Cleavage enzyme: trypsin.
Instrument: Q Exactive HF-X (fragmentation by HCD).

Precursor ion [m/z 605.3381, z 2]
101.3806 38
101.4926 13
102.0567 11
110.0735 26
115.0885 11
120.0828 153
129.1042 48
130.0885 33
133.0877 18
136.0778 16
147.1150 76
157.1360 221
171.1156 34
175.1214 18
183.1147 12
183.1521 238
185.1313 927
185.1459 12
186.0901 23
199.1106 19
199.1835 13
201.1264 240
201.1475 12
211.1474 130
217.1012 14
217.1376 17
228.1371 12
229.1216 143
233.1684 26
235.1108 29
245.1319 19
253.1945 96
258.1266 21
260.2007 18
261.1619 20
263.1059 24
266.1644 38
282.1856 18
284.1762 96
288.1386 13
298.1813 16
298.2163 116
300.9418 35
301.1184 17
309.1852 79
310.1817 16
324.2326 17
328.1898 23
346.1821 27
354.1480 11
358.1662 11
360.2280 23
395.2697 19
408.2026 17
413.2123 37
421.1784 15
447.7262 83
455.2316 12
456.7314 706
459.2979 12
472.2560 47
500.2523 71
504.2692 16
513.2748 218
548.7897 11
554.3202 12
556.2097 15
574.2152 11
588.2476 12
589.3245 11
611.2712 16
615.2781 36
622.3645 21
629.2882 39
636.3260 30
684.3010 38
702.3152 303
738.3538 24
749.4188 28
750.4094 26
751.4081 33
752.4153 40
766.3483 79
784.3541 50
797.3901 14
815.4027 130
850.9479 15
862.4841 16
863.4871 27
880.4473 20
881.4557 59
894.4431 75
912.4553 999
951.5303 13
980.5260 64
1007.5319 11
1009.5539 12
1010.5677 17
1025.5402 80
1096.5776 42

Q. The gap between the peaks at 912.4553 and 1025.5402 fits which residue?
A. The step is 113.0849; leucine or isoleucine (L/I) has residue mass 113.0841 and matches it.

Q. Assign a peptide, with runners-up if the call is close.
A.
* IALPISDSEHK	very strong

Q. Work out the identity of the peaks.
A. [(102.0567, "Imm-E"), (110.0735, "Imm-H"), (129.1042, "y1-18"), (130.0885, "y1-17"), (147.1150, "y1"), (157.1360, "a2"), (183.1147, "internal-IS-18"), (183.1521, "internal-LP-28"), (185.1313, "b2"), (201.1264, "internal-IS"), (211.1474, "internal-LP"), (266.1644, "y2-18"), (282.1856, "internal-ALP"), (284.1762, "y2"), (298.1813, "internal-PIS"), (298.2163, "b3"), (324.2326, "internal-LPI"), (354.1480, "internal-SEH"), (395.2697, "b4"), (408.2026, "y7^2"), (447.7262, "y8-18^2"), (456.7314, "y8^2"), (500.2523, "y4"), (504.2692, "y9-18^2"), (513.2748, "y9^2"), (548.7897, "y10^2"), (615.2781, "y5"), (629.2882, "internal-PISDSE"), (684.3010, "y6-18"), (702.3152, "y6"), (797.3901, "y7-18"), (815.4027, "y7"), (894.4431, "y8-18"), (912.4553, "y8"), (1007.5319, "y9-18"), (1025.5402, "y9"), (1096.5776, "y10")]

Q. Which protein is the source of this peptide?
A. L-lactate dehydrogenase (lctE, A0A1D2KFU4, Brochothrix thermosphacta), residues 283 to 293.